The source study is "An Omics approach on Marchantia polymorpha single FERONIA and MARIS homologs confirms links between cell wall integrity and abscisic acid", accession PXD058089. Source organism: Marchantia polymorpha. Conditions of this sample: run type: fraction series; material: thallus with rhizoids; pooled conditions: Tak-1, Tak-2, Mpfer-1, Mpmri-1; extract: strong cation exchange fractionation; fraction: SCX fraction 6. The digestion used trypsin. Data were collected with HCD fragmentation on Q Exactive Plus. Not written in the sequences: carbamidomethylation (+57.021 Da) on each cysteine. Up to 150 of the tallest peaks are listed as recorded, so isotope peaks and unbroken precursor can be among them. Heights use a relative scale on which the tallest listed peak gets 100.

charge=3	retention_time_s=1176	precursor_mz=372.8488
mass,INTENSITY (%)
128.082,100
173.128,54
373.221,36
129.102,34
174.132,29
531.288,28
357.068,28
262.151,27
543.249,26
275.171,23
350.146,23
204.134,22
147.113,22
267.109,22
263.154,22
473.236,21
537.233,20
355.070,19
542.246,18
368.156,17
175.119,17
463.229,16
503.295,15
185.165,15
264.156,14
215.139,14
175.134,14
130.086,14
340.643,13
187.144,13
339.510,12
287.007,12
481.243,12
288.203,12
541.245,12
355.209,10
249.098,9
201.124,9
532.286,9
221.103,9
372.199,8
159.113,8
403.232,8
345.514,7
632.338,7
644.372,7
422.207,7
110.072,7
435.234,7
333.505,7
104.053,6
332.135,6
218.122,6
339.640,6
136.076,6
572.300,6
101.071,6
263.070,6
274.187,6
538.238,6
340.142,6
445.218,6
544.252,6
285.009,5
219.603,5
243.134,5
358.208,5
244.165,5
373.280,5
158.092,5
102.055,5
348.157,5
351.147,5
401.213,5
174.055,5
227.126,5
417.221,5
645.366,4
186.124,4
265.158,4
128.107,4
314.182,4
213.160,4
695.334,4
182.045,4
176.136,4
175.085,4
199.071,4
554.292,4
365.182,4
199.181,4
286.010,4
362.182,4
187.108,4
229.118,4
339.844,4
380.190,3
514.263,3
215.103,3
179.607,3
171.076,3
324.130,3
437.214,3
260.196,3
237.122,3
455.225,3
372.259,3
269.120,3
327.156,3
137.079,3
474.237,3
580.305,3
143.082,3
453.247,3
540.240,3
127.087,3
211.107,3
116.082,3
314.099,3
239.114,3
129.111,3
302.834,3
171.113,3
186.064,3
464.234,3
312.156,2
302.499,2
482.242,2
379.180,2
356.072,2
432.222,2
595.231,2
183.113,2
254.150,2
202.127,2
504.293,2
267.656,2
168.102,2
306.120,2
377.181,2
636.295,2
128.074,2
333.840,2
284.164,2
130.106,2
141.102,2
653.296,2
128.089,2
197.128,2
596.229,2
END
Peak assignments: 147.113 y1; 204.134 y2; 275.171 y3; 422.207 y4; 537.233 y5; 269.120 y5 2+; 636.295 y6; 267.109 b2; 368.156 b3; 481.243 b4; 580.305 b5; 695.334 b6; 129.102 y1-H2O; 130.086 y1-NH3; 186.124 y2-H2O; 187.108 y2-NH3; 358.208 y4-CH4SO; 473.236 y5-CH4SO; 237.122 y5-CH4SO 2+; 572.300 y6-CH4SO; 249.098 b2-H2O; 350.146 b3-H2O; 463.229 b4-H2O; 102.055 a1; 239.114 a2; 453.247 a4; 104.053 imm. M; 110.072 imm. H; 130.106 y1-H2O iso1; 351.147 b3-H2O iso1; 464.234 b4-H2O iso1; 474.237 y5-CH4SO iso1; 482.242 b4 iso1; 538.238 y5 iso1
Candidate: EHTLVN(+0.98)M(+15.99)AGK
Reliability: almost certain
Mods: deamidation on N6 and oxidation on M7
Chemical formula: C46H77N13O17S
Precursor mass error: -3.2 ppm
Intensity explained: 27%
Bond coverage: 8 of 9
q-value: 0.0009
Residues whose order the peaks leave open: E1-H2